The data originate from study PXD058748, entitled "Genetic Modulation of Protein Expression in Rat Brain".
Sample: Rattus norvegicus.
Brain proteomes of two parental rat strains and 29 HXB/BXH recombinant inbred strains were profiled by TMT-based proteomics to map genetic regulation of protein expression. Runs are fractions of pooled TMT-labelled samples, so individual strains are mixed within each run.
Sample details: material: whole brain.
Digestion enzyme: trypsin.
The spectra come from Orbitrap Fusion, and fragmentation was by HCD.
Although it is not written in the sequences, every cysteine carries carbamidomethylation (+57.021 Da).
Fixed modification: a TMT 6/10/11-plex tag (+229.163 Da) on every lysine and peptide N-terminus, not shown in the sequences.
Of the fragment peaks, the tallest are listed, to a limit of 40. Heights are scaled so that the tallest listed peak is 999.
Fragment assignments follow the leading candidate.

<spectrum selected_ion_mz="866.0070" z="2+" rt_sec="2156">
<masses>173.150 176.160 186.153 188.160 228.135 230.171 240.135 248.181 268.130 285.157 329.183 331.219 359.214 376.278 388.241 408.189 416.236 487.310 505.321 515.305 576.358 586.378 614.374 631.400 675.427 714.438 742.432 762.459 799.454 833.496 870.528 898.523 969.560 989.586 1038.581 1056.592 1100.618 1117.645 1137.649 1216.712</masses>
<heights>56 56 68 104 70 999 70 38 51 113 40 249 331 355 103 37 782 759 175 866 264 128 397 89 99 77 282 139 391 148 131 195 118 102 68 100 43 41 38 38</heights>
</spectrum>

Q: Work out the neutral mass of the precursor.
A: Take the m/z, subtract 1.00728, multiply what remains by 2, and you get 1729.999 Da.

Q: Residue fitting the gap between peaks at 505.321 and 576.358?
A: Spacing 71.037 -> alanine (A), residue mass 71.037.

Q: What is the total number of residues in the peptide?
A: The peptide is 13 residues long.

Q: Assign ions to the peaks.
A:
228.135  int VQ
230.171  whole tag
285.157  int VQG
329.183  int ASVA
331.219  a1
359.214  b1
376.278  y1
388.241  a2
416.236  b2
487.310  a3
505.321  y2
515.305  b3
576.358  y3
586.378  a4
614.374  b4
675.427  y4
714.438  a5
742.432  b5
762.459  y5
799.454  b6
833.496  y6
870.528  a7
898.523  b7
969.560  b8
989.586  y8
1038.581  b9-H2O
1056.592  b9
1100.618  y9-NH3
1117.645  y9
1137.649  b10-H2O
1216.712  y10

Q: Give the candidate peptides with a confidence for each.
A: EGVVQGVASVAEK
Chance of being right: 99%

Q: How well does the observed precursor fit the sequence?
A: The theoretical m/z is 866.0063, which gives an error of +0.8 ppm.

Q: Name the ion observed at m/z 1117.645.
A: m/z 1117.645, ion y9, the last 9 residues (QGVASVAEK), charge 1+.

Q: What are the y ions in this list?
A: y1, y2, y3, y4, y5, y6, y8, y9 and y10.